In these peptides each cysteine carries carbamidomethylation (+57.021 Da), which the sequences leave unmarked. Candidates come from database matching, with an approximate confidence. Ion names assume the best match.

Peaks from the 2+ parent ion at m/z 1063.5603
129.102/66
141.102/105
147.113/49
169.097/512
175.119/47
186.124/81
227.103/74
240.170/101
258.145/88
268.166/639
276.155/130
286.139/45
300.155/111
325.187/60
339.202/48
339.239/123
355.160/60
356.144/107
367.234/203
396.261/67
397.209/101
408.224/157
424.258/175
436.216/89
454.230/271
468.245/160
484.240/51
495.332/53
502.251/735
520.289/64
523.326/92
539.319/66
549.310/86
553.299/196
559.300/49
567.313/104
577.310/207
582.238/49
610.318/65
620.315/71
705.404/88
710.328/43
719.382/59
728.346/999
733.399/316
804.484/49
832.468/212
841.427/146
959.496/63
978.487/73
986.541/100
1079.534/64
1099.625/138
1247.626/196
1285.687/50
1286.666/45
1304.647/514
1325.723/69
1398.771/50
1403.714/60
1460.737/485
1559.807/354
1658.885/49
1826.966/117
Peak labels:
| m/z | ion |
|---|---|
| 129.102 | y1-H2O |
| 141.102 | internal PA-CO |
| 147.113 | y1 |
| 169.097 | internal PA |
| 227.103 | internal PE |
| 258.145 | y2-H2O |
| 268.166 | internal PAV |
| 276.155 | y2 |
| 300.155 | b3 |
| 325.187 | internal VGPA |
| 356.144 | internal EPE |
| 367.234 | internal PAVV |
| 397.209 | b4 |
| 424.258 | internal PAVVG |
| 468.245 | b5 |
| 484.240 | y4-H2O |
| 502.251 | y4 |
| 520.289 | internal PATHI |
| 523.326 | internal PAVVGV |
| 539.319 | a6 |
| 567.313 | b6 |
| 582.238 | internal PEPEE |
| 710.328 | y6-H2O |
| 728.346 | y6 |
| 841.427 | y7 |
| 978.487 | y8 |
| 1079.534 | y9 |
| 1247.626 | y11 |
| 1285.687 | b14 |
| 1304.647 | y12 |
| 1398.771 | b15 |
| 1403.714 | y13 |
| 1460.737 | y14 |
| 1559.807 | y15 |
| 1658.885 | y16 |
| 1826.966 | y18 |
Leading candidate: ADIPAVVGVGPATHIPEPEEK
Certainty: high
Formula: C95H152N24O31
Monoisotopic mass: 2125.1055 Da
Share of listed intensity explained: 70%
Backbone bonds with an ion: 15 of 20
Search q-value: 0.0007
Neutral mass: 2125.106 Da
Residues the ladder does not order: A1-I3, P11-A12, P16-E17, P18-E19

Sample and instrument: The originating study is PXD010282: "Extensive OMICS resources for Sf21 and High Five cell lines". The study covers Spodoptera frugiperda and Trichoplusia ni. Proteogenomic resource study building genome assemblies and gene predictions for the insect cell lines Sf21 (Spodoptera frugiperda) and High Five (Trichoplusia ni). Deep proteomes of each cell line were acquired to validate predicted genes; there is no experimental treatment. Sample conditions: strain: Sf21; material: cells; extract: tryptic peptides, high pH reversed-phase prefractionated; method: MaxQuant Andromeda peak list, HCD FTMS. Digestion of the proteins employed trypsin. Peaks come from MaxQuant's processed lists, in which most multiply charged fragments are given as 1+.